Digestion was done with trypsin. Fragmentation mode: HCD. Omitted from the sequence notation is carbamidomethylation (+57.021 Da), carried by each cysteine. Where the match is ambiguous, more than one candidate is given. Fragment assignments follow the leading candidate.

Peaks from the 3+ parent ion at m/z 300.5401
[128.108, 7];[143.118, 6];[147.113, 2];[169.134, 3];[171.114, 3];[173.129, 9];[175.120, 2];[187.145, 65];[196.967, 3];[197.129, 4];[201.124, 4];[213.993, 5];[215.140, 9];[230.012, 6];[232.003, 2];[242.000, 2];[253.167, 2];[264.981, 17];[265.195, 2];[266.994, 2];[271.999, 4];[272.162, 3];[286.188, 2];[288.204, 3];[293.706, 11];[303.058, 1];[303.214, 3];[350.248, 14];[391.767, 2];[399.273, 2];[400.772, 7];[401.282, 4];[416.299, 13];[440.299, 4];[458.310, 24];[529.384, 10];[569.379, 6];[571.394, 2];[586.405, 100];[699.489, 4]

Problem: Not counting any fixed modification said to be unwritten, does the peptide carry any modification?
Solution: Modifications to report: none.

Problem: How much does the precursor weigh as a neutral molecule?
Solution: 898.598 Da, calculated as (m/z − 1.00728) × 3.

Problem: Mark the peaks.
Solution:
143.118,LG-CO internal
147.113,y1+
171.114,LG internal
173.129,a2+
187.145,TL-CO internal
197.129,TL-H2O internal
201.124,b2+
215.140,TL internal
265.195,y4++
272.162,TLG internal
286.188,y2-NH3+
293.706,y5++
303.214,y2+
350.248,y6++
391.767,y7-H2O++
399.273,y3-NH3+
400.772,y7++
416.299,y3+
440.299,GLIR internal
529.384,y4+
569.379,y5-NH3+
586.405,y5+
699.489,y6+

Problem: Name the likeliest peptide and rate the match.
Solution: VTLGLIRK - very strong

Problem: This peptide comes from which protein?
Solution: Exosome complex component RRP40 (EXOSC3, Q9NQT5), residues 202 to 209.